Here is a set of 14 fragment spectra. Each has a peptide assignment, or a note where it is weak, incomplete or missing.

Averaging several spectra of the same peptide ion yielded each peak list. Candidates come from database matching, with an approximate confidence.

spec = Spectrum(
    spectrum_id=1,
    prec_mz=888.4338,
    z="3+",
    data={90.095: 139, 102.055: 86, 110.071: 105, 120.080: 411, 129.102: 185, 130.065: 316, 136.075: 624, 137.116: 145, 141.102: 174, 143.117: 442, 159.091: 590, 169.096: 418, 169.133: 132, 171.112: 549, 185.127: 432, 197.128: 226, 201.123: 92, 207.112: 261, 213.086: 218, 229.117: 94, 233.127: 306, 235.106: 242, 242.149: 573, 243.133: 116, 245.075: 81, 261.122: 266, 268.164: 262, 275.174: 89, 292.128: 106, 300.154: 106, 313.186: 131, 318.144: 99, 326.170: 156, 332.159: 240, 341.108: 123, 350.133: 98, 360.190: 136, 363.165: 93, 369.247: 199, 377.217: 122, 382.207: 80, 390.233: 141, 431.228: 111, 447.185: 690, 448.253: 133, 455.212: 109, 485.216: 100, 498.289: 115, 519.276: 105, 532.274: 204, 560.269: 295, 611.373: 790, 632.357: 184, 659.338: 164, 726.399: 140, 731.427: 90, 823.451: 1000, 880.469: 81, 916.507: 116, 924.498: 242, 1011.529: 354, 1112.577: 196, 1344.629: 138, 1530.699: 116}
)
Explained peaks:
  390.233 y4
  519.276 y5
  632.357 y6
  731.427 y7
  916.507 y9
  245.075 b2
  129.102 y1-H2O
  201.123 y2-NH3
  341.108 b3-H2O
  102.055 a1
  120.080 imm(F)
Potential peptides: {"EN[Deamidated]NFALPAVN[Deamidated]CVGTDSINAVLETAAK": 0.45, "ENN[Deamidated]FALPAVN[Deamidated]CVGTDSINAVLETAAK": 0.10, "other": 0.45}
The fragments leave the site open.

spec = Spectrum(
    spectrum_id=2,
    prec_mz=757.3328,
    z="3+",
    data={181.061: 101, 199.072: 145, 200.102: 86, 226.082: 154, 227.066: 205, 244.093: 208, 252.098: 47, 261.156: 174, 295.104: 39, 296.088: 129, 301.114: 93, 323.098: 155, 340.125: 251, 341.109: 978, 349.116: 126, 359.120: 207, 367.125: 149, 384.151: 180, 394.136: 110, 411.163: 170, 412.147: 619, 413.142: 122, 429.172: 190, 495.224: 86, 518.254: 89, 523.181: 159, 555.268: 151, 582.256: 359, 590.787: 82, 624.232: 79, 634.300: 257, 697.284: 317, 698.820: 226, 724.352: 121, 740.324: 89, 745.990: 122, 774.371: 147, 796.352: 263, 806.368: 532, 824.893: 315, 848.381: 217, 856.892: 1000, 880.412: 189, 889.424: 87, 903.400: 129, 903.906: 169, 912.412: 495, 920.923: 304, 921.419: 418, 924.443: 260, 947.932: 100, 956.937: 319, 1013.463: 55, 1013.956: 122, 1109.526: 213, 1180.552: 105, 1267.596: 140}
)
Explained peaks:
  261.156 y2
  495.224 y4
  582.256 y5
  697.284 y6
  796.352 y7
  924.443 y8
  1109.526 y10
  555.268 y10(2+)
  1180.552 y11
  590.787 y11(2+)
  1267.596 y12
  634.300 y12(2+)
  698.820 y13(2+)
  806.368 y15(2+)
  856.892 y16(2+)
  920.923 y17(2+)
  1013.956 y19(2+)
  244.093 b2
  359.120 b3
  518.254 y5-CH4SO
  774.371 y15-CH4SO(2+)
  824.893 y16-CH4SO(2+)
  848.381 y16-NH3(2+)
  912.412 y17-NH3(2+)
  947.932 y18-NH3(2+)
  226.082 b2-H2O
  227.066 b2-NH3
  341.109 b3-H2O
  412.147 b4-H2O
  200.102 internal AQ
  301.114 internal NN[Deamidated]A
  349.116 internal SM[Oxidation]N
  429.172 internal NN[Deamidated]AQ
  921.419 y17(2+) 13C
Potential peptides: {"ENN[Deamidated]AQTTNESAGQKVDSSM[Oxidation]NK": 0.70, "ENNAQTTN[Deamidated]ESAGQKVDSSM[Oxidation]NK": 0.15, "ENNAQ[Deamidated]TTNESAGQKVDSSM[Oxidation]NK": 0.05, "EN[Deamidated]NAQTTNESAGQKVDSSM[Oxidation]NK": 0.05}
The fragments leave the site open.

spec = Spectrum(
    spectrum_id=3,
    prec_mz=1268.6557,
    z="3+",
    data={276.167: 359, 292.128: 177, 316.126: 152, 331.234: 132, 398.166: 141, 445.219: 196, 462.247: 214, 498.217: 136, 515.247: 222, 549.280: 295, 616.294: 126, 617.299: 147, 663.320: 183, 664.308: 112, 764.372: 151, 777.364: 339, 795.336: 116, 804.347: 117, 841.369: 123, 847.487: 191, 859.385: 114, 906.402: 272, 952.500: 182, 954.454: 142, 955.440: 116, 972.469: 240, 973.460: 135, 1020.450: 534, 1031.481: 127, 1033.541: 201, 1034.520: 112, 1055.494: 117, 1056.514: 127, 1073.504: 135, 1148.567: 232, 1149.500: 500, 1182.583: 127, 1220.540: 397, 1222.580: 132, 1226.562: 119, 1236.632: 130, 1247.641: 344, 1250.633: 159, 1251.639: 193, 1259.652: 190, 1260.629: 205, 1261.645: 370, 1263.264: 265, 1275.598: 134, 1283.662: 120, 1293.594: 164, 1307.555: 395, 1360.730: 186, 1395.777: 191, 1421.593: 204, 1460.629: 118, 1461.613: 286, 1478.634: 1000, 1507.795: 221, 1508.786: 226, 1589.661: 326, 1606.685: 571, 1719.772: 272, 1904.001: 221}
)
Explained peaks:
  331.234 y3
  847.487 y7
  1033.541 y9
  1148.567 y10
  1261.645 y11
  1360.730 y12
  1507.795 y13
  1904.001 y17
  952.500 y17(2+)
  1283.662 b12
  1508.786 b14-H2O
Potential peptides: {"ELEKLENSLGGIKDM[Oxidation]GGLPDALFVIDADHEHIAIK": 0.90}

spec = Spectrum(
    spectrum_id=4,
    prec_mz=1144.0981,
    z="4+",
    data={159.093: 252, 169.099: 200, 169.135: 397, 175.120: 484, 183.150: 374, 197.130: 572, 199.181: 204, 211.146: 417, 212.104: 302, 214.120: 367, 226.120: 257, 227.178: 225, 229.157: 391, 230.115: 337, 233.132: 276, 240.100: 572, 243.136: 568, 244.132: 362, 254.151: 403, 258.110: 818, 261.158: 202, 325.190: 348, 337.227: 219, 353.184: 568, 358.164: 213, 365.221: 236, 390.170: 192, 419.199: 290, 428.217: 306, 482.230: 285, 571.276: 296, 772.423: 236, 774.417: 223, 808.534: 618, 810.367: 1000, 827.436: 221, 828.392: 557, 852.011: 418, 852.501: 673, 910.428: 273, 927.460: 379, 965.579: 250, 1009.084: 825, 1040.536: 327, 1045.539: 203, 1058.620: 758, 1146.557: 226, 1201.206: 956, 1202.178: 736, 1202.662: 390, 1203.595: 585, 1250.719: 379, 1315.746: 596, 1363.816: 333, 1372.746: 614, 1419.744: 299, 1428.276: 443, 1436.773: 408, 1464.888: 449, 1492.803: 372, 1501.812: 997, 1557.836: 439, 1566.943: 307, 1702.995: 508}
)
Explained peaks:
  808.534 y7
  1363.816 y12
  1464.888 y13
  1702.995 y15
  852.011 y15(2+)
  965.579 y18(2+)
  1009.084 y19(2+)
  1058.620 y20(2+)
  1201.206 y23(2+)
  1250.719 y24(2+)
  1372.746 y26(2+)
  1436.773 y27(2+)
  1557.836 y29(2+)
  258.110 b2
  1428.276 y27-NH3(2+)
  1492.803 y28-NH3(2+)
  240.100 b2-H2O
  353.184 b3-H2O
  482.230 b4-H2O
  910.428 b8-H2O
  230.115 a2
  226.120 internal VSG-H2O
  244.132 internal VSG
  358.164 internal LED
  390.170 internal M[Oxidation]LE
  419.199 internal GTLM[Oxidation]
  852.501 y15(2+) 13C
Potential peptides: {"EQLEDN[Deamidated]VVLGTLM[Oxidation]LEQDEVDGLVSGAVHTTANTIRPPLQLIK": 0.65, "EQLEDNVVLGTLM[Oxidation]LEQ[Deamidated]DEVDGLVSGAVHTTANTIRPPLQLIK": 0.25}
The fragments leave the site open.

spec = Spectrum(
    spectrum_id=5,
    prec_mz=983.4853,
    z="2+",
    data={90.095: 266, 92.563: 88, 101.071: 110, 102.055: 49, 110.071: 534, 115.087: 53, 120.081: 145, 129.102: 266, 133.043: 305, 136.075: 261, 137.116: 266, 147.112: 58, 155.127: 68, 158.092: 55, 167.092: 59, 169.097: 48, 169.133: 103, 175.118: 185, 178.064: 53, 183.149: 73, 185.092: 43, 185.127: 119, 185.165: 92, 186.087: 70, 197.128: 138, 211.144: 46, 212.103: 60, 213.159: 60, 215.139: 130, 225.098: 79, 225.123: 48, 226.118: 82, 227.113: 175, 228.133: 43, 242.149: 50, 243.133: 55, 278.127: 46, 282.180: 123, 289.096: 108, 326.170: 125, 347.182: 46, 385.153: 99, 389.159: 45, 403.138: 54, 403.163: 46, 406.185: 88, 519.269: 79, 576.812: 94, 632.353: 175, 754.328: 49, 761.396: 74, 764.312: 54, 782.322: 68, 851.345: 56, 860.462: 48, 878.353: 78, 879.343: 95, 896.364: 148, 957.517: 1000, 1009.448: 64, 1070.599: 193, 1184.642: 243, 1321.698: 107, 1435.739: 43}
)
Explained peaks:
  175.118 y1
  278.127 y2
  406.185 y3
  519.269 y4
  632.353 y5
  761.396 y6
  860.462 y7
  957.517 y8
  1070.599 y9
  1184.642 y10
  1321.698 y11
  1435.739 y12
  243.133 b2
  403.163 b3
  782.322 b6
  896.364 b7
  1009.448 b8
  158.092 y1-NH3
  389.159 y3-NH3
  225.123 b2-H2O
  385.153 b3-H2O
  764.312 b6-H2O
  878.353 b7-H2O
  879.343 b7-NH3
  102.055 a1
  215.139 a2
  754.328 a6
  169.133 internal PV-CO
  183.149 internal IP-CO
  197.128 internal PV
  211.144 internal IP
  228.133 internal NI
  242.149 internal IQ
  289.096 internal C[Carbamidomethyl]Q
  326.170 internal PVE
  403.138 internal C[Carbamidomethyl]QN
  101.071 imm(Q)
  110.071 imm(H)
  133.043 imm(C(cam))
Potential peptides: {"ELC[Carbamidomethyl]QNHNIPVELIQCR": 0.99}

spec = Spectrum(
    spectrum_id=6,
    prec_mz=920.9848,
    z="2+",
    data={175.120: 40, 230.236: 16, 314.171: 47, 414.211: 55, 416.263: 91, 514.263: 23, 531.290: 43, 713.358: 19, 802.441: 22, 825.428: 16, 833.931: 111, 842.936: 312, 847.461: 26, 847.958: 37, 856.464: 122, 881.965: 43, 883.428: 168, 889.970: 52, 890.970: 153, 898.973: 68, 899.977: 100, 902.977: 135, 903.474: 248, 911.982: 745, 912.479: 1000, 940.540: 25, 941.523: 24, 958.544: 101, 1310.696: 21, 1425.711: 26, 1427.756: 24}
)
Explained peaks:
  175.120 y1
  416.263 y3
  531.290 y4
  958.544 y8
  1427.756 y13
  856.464 y16(2+)
  414.211 b4
  883.428 b9
  1310.696 b13
  1425.711 b14
  713.358 b14(2+)
  833.931 b16(2+)
  514.263 y4-NH3
  940.540 y8-H2O
  941.523 y8-NH3
  847.461 y16-H2O(2+)
  847.958 y16-NH3(2+)
  911.982 parent-H2O(2+)
  912.479 parent-NH3(2+)
Potential peptides: {"EGARPISGDTGLRDIQR": 0.90}

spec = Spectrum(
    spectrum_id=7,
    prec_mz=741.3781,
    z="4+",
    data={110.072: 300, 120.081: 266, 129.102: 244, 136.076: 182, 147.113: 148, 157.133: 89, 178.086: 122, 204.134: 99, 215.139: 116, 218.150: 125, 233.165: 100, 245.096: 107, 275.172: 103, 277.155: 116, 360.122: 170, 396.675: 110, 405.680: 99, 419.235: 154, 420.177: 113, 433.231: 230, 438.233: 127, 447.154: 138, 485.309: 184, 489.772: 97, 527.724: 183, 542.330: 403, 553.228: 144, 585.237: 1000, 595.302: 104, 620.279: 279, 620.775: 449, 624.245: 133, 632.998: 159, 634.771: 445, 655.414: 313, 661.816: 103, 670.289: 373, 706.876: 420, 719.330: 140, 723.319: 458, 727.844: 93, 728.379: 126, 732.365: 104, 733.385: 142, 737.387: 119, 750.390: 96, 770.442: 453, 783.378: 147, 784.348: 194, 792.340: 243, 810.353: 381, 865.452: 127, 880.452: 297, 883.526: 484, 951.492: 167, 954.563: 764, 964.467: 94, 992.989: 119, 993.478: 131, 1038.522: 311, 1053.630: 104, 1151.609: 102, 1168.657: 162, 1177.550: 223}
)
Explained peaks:
  147.113 y1
  204.134 y2
  275.172 y3
  438.233 y4
  880.452 y9
  951.492 y10
  1038.522 y11
  1151.609 y12
  964.467 y19(2+)
  992.989 y20(2+)
  865.452 b7
  433.231 b7(2+)
  489.772 b8(2+)
  661.816 b12(2+)
  719.330 b13(2+)
  783.378 b14(2+)
  129.102 y1-H2O
  595.302 b11-H2O(2+)
  215.139 a2
  419.235 internal FLSA
  110.072 imm(H)
  120.081 imm(F)
  136.076 imm(Y)
  993.478 y20(2+) 13C
Potential peptides: {"EIRIESHLGDGDDKVFLSAGSANIYAGK": 0.99}

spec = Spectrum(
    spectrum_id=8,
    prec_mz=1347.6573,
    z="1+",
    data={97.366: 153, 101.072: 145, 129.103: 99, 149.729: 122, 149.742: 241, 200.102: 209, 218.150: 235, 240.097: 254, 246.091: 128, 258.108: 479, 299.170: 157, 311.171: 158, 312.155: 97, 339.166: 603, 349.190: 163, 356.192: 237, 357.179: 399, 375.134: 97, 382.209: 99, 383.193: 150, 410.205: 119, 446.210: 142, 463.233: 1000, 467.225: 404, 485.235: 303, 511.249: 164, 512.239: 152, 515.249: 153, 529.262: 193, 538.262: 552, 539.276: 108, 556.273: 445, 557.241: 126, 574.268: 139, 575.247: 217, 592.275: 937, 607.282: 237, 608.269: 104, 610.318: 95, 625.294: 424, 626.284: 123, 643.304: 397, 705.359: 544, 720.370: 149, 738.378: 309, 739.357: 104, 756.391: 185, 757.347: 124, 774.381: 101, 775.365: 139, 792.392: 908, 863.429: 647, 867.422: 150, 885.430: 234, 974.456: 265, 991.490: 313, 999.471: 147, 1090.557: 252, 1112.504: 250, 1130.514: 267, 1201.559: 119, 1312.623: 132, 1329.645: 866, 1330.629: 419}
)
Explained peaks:
  218.150 y2
  349.190 y3
  463.233 y4
  592.275 y5
  705.359 y6
  792.392 y7
  863.429 y8
  991.490 y9
  1090.557 y10
  258.108 b2
  357.179 b3
  485.235 b4
  556.273 b5
  643.304 b6
  756.391 b7
  885.430 b8
  999.471 b9
  1130.514 b10
  1201.559 b11
  129.103 y1-H2O
  774.381 y7-H2O
  775.365 y7-NH3
  974.456 y9-NH3
  625.294 b6-H2O
  626.284 b6-NH3
  738.378 b7-H2O
  739.357 b7-NH3
  867.422 b8-H2O
  1112.504 b10-H2O
  1329.645 parent-H2O
  1330.629 parent-NH3
  200.102 internal QA
  246.091 internal NM
  299.170 internal VQA
  356.192 internal QVQ
  375.134 internal ENM
  101.072 imm(Q)
Potential peptides: {"EQVQASLENMAK": 0.99}

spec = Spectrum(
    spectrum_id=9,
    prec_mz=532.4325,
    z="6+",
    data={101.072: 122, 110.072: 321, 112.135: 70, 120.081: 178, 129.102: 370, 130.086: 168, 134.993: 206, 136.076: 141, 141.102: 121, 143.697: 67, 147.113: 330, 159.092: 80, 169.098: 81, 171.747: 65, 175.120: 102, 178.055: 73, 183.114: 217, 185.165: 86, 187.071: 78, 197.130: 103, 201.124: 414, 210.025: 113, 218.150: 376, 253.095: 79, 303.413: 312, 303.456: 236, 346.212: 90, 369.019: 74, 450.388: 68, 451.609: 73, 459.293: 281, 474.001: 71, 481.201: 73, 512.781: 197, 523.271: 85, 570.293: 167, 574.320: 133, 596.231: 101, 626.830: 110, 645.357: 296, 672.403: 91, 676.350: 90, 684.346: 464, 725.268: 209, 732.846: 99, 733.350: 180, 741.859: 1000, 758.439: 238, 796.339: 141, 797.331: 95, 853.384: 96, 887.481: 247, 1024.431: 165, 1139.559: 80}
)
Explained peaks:
  147.113 y1
  218.150 y2
  346.212 y3
  459.293 y4
  574.320 y5
  645.357 y6
  758.439 y7
  887.481 y8
  512.781 y9(2+)
  1139.559 y10
  570.293 y10(2+)
  626.830 y11(2+)
  684.346 y12(2+)
  741.859 y13(2+)
  129.102 y1-H2O
  130.086 y1-NH3
  201.124 y2-NH3
  732.846 y13-H2O(2+)
  733.350 y13-NH3(2+)
  197.130 a2
  187.071 internal AD
  253.095 internal DH
  481.201 internal N[Deamidated]IDH
  101.072 imm(Q)
  110.072 imm(H)
  136.076 imm(Y)
Potential peptides: {"E[Glu->pyro-Glu]ILVEHYDN[Deamidated]IEQKIDN[Deamidated]IDHEIADLQAK": 0.98}

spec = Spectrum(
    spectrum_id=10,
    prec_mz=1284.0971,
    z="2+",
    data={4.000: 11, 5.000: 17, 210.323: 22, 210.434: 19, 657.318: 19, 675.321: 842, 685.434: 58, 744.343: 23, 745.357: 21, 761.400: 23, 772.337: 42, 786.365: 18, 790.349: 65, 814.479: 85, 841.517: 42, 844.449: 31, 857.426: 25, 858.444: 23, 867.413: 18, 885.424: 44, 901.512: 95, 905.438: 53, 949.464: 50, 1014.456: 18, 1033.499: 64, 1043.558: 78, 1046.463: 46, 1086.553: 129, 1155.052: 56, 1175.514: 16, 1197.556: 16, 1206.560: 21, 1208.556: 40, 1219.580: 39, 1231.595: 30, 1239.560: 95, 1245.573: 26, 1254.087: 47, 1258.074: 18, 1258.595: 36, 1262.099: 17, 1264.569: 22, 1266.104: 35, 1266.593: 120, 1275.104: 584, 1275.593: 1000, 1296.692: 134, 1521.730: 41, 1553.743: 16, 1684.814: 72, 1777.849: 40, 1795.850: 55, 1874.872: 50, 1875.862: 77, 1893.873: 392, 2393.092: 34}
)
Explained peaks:
  675.321 y5
  790.349 y6
  1046.463 y8
  1175.514 y9
  1553.743 y12
  1155.052 y18(2+)
  1219.580 y19(2+)
  657.318 b5
  786.365 b6
  1014.456 b8
  1521.730 b12
  1777.849 b14
  2393.092 b19
  772.337 y6-H2O
  1893.873 y15-NH3
  1874.872 b15-H2O
  1875.862 b15-NH3
  1275.104 parent-H2O(2+)
  1275.593 parent-NH3(2+)
Potential peptides: {"EELERENNHLKEQQN[Deamidated]GWQER": 0.99}

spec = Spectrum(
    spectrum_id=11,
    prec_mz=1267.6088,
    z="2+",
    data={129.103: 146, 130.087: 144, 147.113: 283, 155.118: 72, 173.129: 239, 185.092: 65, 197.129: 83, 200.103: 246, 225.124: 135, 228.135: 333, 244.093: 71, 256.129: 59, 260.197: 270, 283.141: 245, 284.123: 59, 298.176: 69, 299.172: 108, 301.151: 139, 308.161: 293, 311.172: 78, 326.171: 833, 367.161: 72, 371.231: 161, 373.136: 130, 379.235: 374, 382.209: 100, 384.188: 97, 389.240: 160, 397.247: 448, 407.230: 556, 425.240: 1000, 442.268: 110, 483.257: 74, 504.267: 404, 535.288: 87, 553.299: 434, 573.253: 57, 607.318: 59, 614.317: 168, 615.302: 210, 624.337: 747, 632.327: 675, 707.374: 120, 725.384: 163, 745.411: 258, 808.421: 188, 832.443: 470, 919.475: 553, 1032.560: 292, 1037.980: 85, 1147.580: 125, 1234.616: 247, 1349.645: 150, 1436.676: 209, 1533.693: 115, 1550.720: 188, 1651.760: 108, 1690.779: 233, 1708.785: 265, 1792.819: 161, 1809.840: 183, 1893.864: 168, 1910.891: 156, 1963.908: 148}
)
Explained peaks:
  147.113 y1
  260.197 y2
  389.240 y3
  504.267 y4
  632.327 y5
  745.411 y6
  832.443 y7
  919.475 y8
  1032.560 y9
  1147.580 y10
  1234.616 y11
  1349.645 y12
  1436.676 y13
  1550.720 y14
  1651.760 y15
  1708.785 y16
  1809.840 y17
  1910.891 y18
  225.124 b2
  326.171 b3
  425.240 b4
  553.299 b5
  624.337 b6
  725.384 b7
  129.103 y1-H2O
  130.087 y1-NH3
  371.231 y3-H2O
  614.317 y5-H2O
  615.302 y5-NH3
  1533.693 y14-NH3
  1690.779 y16-H2O
  1792.819 y17-NH3
  1893.864 y18-NH3
  1963.908 y19-H2O
  308.161 b3-H2O
  407.230 b4-H2O
  535.288 b5-H2O
  707.374 b7-H2O
  808.421 b8-H2O
  197.129 a2
  298.176 a3
  397.247 a4
  200.103 internal QA
  228.135 internal VQ
  244.093 internal QD
  283.141 internal QAT-H2O
  299.172 internal VQA
  301.151 internal QAT
  373.136 internal QDE
  442.268 internal LTVQ
Potential peptides: {"E[Glu->pyro-Glu]LTVQATTGTNSDSDLSSIQDEIK": 0.99}

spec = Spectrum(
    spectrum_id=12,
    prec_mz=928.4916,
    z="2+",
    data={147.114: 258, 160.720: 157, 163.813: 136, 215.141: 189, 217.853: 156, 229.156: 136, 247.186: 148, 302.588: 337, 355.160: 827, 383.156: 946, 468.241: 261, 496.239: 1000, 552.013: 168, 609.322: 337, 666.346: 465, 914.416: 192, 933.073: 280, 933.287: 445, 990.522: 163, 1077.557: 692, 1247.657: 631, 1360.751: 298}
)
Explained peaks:
  147.114 y1
  990.522 y10
  1077.557 y11
  1247.657 y13
  1360.751 y14
  383.156 b4
  496.239 b5
  609.322 b6
  666.346 b7
  355.160 a4
  468.241 a5
Potential peptides: {"E[Glu->pyro-Glu]GDVLLGISTSGNSANVIK": 0.90}

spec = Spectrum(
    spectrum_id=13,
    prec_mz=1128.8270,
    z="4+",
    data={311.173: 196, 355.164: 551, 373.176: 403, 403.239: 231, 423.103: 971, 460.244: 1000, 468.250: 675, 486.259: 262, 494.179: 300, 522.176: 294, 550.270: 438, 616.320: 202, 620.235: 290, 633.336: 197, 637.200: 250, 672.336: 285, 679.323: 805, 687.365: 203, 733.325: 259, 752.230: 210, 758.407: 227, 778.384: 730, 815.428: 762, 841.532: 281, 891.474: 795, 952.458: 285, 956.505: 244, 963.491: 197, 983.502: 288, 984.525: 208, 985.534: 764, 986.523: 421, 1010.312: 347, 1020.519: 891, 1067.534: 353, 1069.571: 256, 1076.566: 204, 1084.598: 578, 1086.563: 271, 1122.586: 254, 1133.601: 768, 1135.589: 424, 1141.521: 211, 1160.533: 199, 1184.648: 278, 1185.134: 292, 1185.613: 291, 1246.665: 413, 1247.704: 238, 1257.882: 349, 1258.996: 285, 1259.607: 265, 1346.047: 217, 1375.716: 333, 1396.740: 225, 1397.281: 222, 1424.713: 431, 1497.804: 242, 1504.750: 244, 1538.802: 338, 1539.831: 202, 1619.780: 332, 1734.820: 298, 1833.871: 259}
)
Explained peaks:
  403.239 y3
  550.270 y4
  679.323 y5
  778.384 y6
  891.474 y7
  1020.519 y8
  1133.601 y9
  1246.665 y10
  1375.716 y11
  1504.750 y12
  1619.780 y13
  1734.820 y14
  1833.871 y15
  1184.648 b11
  956.505 y8-CH4SO
  1539.831 b14-H2O
Potential peptides: {"E[Glu->pyro-Glu]HILLGRQVGVPYIIVFLN[Deamidated]KC[Carbamidomethyl]DMVDDEELLELVEM[Oxidation]EVR": 0.90}

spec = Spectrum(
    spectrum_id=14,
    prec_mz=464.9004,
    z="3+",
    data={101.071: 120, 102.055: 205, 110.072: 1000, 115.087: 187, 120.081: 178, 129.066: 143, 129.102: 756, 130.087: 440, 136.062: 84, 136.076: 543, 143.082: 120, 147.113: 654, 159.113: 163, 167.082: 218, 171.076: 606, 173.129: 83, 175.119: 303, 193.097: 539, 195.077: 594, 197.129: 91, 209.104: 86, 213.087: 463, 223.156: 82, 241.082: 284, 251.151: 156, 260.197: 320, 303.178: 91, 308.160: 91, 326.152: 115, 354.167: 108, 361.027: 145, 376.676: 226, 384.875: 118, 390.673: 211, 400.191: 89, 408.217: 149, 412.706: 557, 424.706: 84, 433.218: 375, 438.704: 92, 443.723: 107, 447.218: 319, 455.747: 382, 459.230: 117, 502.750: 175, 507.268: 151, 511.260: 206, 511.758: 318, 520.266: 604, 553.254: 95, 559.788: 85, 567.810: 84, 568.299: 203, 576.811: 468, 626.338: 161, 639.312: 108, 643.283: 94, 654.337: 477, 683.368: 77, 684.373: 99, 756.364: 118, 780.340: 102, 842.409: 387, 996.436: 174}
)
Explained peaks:
  147.113 y1
  260.197 y2
  455.747 y7(2+)
  520.266 y8(2+)
  576.811 y9(2+)
  384.875 y9(3+)
  241.082 b2
  354.167 b3
  639.312 b5
  996.436 b8
  129.102 y1-H2O
  130.087 y1-NH3
  511.260 y8-H2O(2+)
  511.758 y8-NH3(2+)
  567.810 y9-H2O(2+)
  568.299 y9-NH3(2+)
  213.087 a2
  459.230 parent-NH3(3+)
  400.191 internal REN
  102.055 imm(E)
  110.072 imm(H)
Potential peptides: {"E[Glu->pyro-Glu]ELERENNHLK": 0.99}

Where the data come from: This one is from Escherichia coli. Tandem mass spectra were obtained by HCD.